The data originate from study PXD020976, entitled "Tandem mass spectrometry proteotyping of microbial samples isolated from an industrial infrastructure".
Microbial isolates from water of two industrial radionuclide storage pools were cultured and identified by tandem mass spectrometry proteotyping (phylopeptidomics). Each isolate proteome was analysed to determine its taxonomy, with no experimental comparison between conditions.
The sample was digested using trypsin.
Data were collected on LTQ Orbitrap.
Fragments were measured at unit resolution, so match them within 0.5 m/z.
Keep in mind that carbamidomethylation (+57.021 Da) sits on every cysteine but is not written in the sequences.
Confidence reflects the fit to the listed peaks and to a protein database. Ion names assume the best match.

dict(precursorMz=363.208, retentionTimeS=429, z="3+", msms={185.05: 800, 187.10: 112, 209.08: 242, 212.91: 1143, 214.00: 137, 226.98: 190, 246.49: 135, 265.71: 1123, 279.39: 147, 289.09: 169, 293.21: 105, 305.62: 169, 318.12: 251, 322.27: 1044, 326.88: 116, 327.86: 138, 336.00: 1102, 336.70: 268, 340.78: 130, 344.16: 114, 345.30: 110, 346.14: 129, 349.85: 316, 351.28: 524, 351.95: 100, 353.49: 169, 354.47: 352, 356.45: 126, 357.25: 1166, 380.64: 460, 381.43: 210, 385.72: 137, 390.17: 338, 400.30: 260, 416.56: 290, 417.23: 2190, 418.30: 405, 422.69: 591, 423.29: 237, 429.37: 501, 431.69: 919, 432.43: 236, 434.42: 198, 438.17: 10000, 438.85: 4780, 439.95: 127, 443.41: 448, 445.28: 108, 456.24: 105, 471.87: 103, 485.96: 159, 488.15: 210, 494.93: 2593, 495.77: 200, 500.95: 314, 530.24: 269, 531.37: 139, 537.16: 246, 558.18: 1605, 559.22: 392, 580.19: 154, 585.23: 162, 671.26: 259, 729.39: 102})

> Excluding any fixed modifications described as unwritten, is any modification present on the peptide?
Modifications to report: none.

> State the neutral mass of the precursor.
Neutral mass = 3 × (m/z − 1.00728) = 1086.602 Da.

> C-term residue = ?
Lysine, i.e. K.

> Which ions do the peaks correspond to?
  438.17 y8^2
  494.93 y9^2
  212.91 b2
  380.64 y7^2

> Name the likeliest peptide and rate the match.
VLDTAGRVEK (85%); or SGKGDIIVNGK (10%)

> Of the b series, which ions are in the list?
b2.

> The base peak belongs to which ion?
Ion y8^2 is the peak at m/z 438.17: the last 8 residues (DTAGRVEK), charge 2+.

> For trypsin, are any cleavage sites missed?
1 altogether: after R7.

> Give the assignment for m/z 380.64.
m/z 380.64 is assigned as y7^2, that is, the last 7 residues (TAGRVEK), charge 2+.